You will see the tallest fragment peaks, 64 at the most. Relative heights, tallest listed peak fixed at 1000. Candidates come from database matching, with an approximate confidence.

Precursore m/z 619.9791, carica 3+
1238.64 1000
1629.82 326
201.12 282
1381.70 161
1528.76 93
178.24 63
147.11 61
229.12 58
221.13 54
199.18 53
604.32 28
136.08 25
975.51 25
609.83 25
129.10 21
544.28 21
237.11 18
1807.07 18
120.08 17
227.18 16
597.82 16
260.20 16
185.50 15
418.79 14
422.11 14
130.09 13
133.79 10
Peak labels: 120.08 -> imm. F, 129.10 -> y1-H2O, 130.09 -> y1-NH3, 136.08 -> imm. Y, 147.11 -> y1, 201.12 -> a2, 229.12 -> b2, 260.20 -> y2, 609.83 -> y10²⁺, 975.51 -> y8, 1381.70 -> y11, 1528.76 -> y12, 1629.82 -> y13
Putative peptide: DITFYDKETDRDVLK - 99%
Modified residues: none | Elemental formula: C82H128N20O29 | Mass error: -0.1 ppm | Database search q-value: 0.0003 | Protein: Histone PARylation factor 1 (LOC113508537, A0A7E5X2L5) | Species: Trichoplusia ni | Measured neutral mass: 1856.915 Da | Order not fixed by the main ion series: D1-I2, D6-K7, E8-V13

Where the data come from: The study covers Spodoptera frugiperda and Trichoplusia ni. Recorded for this sample: strain: High Five; material: cells; extract: tryptic peptides, high pH reversed-phase prefractionated; method: MaxQuant Andromeda peak list, HCD FTMS. Digested with trypsin. Note that fragments of known charge are reported as if singly charged.